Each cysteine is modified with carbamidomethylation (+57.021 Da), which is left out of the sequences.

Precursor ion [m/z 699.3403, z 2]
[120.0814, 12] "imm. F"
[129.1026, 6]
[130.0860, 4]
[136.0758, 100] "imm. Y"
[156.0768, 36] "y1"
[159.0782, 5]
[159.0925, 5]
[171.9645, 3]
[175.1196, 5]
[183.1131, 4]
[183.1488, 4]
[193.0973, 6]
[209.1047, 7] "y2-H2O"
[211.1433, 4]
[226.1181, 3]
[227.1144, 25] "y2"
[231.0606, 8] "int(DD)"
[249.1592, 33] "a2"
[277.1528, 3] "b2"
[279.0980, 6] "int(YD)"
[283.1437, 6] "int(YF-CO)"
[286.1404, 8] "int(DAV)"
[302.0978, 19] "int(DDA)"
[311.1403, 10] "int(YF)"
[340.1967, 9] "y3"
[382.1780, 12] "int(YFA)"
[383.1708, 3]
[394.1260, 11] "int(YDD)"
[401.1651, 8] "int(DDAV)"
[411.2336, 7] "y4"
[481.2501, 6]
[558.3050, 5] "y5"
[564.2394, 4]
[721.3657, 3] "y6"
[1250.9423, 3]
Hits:
- LYDDAVYFAIAH (confidence 99%)
Mods: none; Chemical formula: C67H92N14O19; Bond coverage: 7 of 11; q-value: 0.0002; Residues the ladder does not order: L1-Y2, D3-V6

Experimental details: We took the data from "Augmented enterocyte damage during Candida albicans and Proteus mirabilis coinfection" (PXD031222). The study covers Candida albicans and Proteus mirabilis HI4320. Experimental condition: strain: HI4320; medium: KBM cell culture medium; treatment: none (unconditioned medium); time: 5 h. The protein sample was treated with trypsin for digestion. Instrument | Q Exactive HF.